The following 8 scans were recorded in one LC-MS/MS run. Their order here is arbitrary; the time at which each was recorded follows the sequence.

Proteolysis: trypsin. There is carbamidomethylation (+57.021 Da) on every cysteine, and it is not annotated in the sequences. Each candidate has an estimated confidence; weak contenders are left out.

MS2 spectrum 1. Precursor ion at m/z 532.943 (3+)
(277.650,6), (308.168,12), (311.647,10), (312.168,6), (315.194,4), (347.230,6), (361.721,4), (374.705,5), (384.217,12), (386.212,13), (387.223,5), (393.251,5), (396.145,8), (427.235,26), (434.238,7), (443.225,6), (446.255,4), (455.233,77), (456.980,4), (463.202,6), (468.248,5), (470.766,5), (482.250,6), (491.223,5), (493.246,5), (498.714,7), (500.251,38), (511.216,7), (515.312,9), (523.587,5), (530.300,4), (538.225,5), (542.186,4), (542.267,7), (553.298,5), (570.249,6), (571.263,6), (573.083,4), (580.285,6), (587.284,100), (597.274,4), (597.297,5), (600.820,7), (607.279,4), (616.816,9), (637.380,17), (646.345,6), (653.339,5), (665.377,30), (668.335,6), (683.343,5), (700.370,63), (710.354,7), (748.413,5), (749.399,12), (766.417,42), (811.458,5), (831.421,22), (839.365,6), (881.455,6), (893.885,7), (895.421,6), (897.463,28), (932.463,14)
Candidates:
1. HIGFPITMISNGPGR | 0.99
Ion assignments: 386.212: y4, 500.251: y5, 587.284: y6, 700.370: y7, 831.421: y8, 932.463: y9, 308.168: b3, 455.233: b4, 665.377: b6, 766.417: b7, 897.463: b8, 683.343: b13^2, 312.168: y3-NH3, 570.249: y6-NH3, 748.413: b7-H2O, 374.705: b7-H2O^2, 597.297: b11-H2O^2, 637.380: a6, 443.225: internal PITM
RT (min): 54.8

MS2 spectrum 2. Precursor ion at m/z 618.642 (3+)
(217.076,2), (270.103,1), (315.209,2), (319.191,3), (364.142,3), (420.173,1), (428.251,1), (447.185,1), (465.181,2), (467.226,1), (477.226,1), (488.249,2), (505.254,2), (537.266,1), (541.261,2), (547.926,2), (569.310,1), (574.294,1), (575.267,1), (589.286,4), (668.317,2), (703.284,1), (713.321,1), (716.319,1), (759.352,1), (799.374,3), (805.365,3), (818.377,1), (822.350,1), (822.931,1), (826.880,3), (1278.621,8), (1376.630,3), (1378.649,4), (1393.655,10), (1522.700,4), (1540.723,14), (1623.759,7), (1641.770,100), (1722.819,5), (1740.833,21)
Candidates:
1. IVTFDTPFKDANGETAK | 0.99
Ion assignments: 319.191: y3, 505.254: y5, 805.365: y8, 467.226: y9^2, 589.286: y11^2, 1278.621: y12, 1393.655: y13, 1540.723: y14, 1641.770: y15, 547.926: y15^3, 1740.833: y16, 1376.630: y13-NH3, 1522.700: y14-H2O, 1623.759: y15-H2O, 1722.819: y16-H2O, 574.294: b10-NH3^2, 759.352: b14-H2O^2, 488.249: internal PFKD
RT (min): 42.1

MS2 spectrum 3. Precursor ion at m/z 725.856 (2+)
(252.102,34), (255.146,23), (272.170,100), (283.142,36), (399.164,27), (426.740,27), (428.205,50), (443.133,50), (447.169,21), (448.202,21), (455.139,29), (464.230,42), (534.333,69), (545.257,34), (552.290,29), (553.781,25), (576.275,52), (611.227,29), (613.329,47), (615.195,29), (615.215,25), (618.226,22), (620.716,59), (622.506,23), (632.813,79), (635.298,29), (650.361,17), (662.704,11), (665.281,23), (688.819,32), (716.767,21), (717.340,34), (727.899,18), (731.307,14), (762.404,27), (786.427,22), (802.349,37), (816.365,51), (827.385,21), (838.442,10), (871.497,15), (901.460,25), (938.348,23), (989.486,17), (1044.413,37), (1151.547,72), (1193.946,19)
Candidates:
1. WLYSDHDIFVR | 0.99
Ion assignments: 534.333: y4, 786.427: y6, 901.460: y7, 1151.547: y9, 576.275: y9^2, 632.813: y10^2, 665.281: b5, 802.349: b6, 717.340: precursor-NH3^2
RT (min): 52.0

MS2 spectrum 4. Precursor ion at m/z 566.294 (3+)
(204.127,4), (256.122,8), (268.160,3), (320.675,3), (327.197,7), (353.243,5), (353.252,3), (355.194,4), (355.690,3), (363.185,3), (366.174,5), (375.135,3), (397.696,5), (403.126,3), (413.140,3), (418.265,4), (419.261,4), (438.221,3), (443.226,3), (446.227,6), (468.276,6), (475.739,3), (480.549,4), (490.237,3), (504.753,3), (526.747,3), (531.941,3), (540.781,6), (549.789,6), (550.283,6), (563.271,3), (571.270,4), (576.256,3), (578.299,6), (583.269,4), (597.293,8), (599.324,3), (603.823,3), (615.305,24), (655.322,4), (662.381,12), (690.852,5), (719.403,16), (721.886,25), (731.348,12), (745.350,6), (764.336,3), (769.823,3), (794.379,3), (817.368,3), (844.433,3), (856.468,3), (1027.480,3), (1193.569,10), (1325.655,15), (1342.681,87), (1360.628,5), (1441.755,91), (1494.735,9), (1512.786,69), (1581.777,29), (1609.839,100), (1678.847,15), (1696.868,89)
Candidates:
1. SPAVLMQNHGPFTIGK | 0.99
Ion assignments: 418.265: y4, 662.381: y6, 719.403: y7, 856.468: y8, 549.789: y10^2, 615.305: y11^2, 1342.681: y12, 1441.755: y13, 1512.786: y14, 1609.839: y15, 355.194: b4, 468.276: b5, 599.324: b6, 690.852: b13^2, 540.781: y10-H2O^2, 1325.655: y12-NH3, 1696.868: precursor
RT (min): 44.2

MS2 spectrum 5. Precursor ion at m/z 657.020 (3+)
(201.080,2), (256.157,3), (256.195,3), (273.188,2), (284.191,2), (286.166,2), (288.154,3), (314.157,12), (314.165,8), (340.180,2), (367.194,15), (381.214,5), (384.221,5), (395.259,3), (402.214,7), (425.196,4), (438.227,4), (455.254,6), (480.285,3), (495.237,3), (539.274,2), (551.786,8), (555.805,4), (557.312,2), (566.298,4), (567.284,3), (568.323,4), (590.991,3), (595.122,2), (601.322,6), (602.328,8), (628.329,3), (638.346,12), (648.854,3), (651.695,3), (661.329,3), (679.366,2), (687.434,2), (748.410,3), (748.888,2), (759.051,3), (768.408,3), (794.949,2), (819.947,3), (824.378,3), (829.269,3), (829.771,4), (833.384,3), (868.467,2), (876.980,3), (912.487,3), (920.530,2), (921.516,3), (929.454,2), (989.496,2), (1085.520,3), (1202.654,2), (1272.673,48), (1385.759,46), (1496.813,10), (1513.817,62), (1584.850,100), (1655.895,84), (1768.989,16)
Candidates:
1. EALAAQIAVIGENMNIRR | 0.99
Ion assignments: 402.214: y6^2, 989.496: y8, 551.786: y9^2, 601.322: y10^2, 1272.673: y11, 1385.759: y12, 1513.817: y13, 1584.850: y14, 1655.895: y15, 1768.989: y16, 314.165: b3, 768.408: b8, 628.329: y11-NH3^2, 1496.813: y13-NH3, 748.410: y13-H2O^2, 748.888: y13-NH3^2, 819.947: y15-NH3^2, 367.194: b4-H2O, 438.227: b5-H2O, 566.298: b6-H2O, 567.284: b6-NH3, 679.366: b7-H2O, 384.221: internal LAAQ
RT (min): 61.9

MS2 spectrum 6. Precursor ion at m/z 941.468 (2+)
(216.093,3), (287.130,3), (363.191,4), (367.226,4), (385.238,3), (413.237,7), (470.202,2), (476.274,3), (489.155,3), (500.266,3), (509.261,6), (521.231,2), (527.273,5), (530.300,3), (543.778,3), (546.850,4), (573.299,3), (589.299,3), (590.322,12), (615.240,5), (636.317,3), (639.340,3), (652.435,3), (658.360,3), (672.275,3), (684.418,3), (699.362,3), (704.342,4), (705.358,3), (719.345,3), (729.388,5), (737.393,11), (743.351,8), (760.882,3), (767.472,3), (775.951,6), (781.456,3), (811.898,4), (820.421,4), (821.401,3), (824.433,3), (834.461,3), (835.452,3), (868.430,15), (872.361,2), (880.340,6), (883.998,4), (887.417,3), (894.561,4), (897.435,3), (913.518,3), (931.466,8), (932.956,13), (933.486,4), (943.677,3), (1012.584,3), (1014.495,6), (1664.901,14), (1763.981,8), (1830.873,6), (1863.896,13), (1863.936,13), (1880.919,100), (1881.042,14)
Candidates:
1. ELGLNSETAVMFNITSR | 0.99
Ion assignments: 363.191: y3, 476.274: y4, 590.322: y5, 737.393: y6, 868.430: y7, 820.421: y15^2, 413.237: b4, 527.273: b5, 743.351: b7, 1014.495: b10, 573.299: y5-NH3, 811.898: y15-NH3^2, 509.261: b5-H2O, 897.435: b9-H2O, 932.956: precursor-NH3^2
RT (min): 71.0

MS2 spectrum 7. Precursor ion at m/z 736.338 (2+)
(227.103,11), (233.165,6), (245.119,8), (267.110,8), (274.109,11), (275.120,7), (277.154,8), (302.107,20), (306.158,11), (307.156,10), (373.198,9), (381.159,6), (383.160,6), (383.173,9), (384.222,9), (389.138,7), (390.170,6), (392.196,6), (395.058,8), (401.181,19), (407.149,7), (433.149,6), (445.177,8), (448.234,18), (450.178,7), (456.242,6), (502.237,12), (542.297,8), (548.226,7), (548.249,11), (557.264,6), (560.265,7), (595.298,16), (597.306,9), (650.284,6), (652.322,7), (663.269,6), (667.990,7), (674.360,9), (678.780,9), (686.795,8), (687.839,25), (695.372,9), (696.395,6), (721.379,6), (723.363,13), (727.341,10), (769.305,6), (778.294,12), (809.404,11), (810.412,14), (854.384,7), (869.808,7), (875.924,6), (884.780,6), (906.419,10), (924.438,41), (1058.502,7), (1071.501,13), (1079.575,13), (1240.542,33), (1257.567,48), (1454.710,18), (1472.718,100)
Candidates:
1. VDWFDDVFATEK | 0.99
Ion assignments: 448.234: y4, 595.298: y5, 809.404: y7, 924.438: y8, 1071.501: y9, 1257.567: y10, 686.795: y11^2, 401.181: b3, 548.249: b4, 663.269: b5, 778.294: b6, 906.419: y8-H2O, 1240.542: y10-NH3, 383.173: b3-H2O, 727.341: precursor-H2O^2
RT (min): 75.9

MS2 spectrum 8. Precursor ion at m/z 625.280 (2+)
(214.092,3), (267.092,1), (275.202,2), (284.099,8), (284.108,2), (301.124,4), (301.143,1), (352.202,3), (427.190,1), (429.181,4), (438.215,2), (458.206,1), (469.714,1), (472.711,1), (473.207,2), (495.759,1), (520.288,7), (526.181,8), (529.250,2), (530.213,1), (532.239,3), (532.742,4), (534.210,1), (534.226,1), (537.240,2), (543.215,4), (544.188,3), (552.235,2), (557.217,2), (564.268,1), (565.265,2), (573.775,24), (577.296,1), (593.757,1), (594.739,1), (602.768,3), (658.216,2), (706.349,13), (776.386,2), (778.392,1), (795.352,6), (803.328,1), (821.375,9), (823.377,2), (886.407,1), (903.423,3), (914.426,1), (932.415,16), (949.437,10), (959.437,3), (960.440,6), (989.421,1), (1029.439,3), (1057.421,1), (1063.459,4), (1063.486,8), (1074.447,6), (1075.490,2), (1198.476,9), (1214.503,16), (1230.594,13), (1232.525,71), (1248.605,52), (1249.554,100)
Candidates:
1. WNQDGENMKK | 0.99
Ion assignments: 275.202: y2, 520.288: y4, 706.349: y6, 821.375: y7, 949.437: y8, 1063.486: y9, 532.239: y9^2, 301.124: b2, 429.181: b3, 552.235: b9^2, 932.415: y8-NH3, 284.099: b2-NH3, 543.215: b9-H2O^2, 1249.554: precursor, 532.742: y9^2 13C
RT (min): 2.5